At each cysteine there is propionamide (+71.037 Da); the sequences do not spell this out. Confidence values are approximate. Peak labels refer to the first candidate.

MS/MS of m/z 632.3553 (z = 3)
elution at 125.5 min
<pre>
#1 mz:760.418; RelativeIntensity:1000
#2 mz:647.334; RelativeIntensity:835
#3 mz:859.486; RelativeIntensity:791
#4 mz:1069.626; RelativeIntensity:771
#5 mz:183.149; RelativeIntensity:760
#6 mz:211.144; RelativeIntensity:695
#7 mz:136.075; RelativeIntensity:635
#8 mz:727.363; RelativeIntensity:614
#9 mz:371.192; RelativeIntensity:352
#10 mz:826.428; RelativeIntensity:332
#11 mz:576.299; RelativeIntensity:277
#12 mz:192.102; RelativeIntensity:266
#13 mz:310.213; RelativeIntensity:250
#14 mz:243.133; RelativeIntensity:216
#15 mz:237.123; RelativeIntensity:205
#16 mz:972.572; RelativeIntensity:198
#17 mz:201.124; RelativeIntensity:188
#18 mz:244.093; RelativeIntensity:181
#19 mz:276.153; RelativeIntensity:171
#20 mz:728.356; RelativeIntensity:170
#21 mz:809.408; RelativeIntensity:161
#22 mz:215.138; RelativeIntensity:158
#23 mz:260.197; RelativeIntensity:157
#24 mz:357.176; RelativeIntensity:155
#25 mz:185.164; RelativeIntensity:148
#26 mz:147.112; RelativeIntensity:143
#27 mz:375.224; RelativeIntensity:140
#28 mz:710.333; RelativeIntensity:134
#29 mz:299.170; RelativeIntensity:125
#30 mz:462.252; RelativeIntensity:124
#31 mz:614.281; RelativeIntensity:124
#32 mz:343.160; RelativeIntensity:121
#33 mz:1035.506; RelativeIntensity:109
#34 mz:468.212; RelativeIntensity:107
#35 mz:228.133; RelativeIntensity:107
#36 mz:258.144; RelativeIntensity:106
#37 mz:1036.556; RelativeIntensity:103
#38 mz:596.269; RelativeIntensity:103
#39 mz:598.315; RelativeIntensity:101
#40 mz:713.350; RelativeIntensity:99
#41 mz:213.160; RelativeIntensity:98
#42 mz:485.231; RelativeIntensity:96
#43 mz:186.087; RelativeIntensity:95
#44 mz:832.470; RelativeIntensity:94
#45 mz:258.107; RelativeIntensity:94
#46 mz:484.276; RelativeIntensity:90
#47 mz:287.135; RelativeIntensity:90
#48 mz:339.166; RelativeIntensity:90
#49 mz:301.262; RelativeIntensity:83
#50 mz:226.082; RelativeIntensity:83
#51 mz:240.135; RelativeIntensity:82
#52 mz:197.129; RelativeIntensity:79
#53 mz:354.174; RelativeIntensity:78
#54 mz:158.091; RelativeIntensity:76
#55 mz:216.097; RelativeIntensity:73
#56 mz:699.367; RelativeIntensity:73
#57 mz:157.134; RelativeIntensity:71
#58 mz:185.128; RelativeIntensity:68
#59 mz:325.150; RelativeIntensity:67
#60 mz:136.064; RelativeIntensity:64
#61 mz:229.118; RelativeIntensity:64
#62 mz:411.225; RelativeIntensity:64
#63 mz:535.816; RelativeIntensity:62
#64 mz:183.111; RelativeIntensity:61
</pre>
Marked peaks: y1 = 147.112; int LA-CO = 157.134; int AN-CO = 158.091; int PL-CO = 183.149; int LA = 185.128; int LV-CO = 185.164; int AN = 186.087; int VP = 197.129; int EV-CO = 201.124; int PL = 211.144; int LV = 213.160; a2 = 215.138; int NE-CO = 216.097; int NE-H2O = 226.082; int LN = 228.133; int EV = 229.118; b2 = 243.133; int NE = 244.093; int EQ = 258.107; y2-H2O = 258.144; y2 = 276.153; int LAN = 299.170; int VPL = 310.213; int NEV-H2O = 325.150; int LNE-H2O = 339.166; int NEV = 343.160; int LNE = 357.176; b3 = 371.192; y3 = 375.224; y4 = 462.252; b4 = 484.276; int EQLN = 485.231; y5 = 576.299; b5 = 598.315; y6 = 647.334; a6 = 699.367; b6-NH3 = 710.333; b6 = 727.363; y7 = 760.418; b7-NH3 = 809.408; b7 = 826.428; y8 = 859.486; y9 = 972.572; b9 = 1036.556; y10 = 1069.626
ID: IEQLNEVPLVLANSVEK - 99%
Formula: C84H143N21O28
Calculated mass: 1894.0411 Da
Precursor mass error: +1.5 ppm
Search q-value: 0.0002
Protein: Large ribosomal subunit protein uL4 C-terminal domain-containing protein (PANT1444_LOCUS7470, A0A7S0EDW9)
Position in protein: 142-158
Measured neutral mass: 1894.044 Da

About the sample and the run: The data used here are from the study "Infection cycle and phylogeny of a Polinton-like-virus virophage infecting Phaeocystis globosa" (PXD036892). The study isolates and characterises a virophage (PgVV-14T) that co-infects the alga Phaeocystis globosa together with the giant virus PgV-14T. Proteomics was done on purified viral particles, a virophage-only lysate, and infected versus control cells at early, middle and late infection (4, 6 and 8 h). Recorded for this sample: method: Q Exactive HF. Protease: trypsin. MS/MS fragmentation: HCD.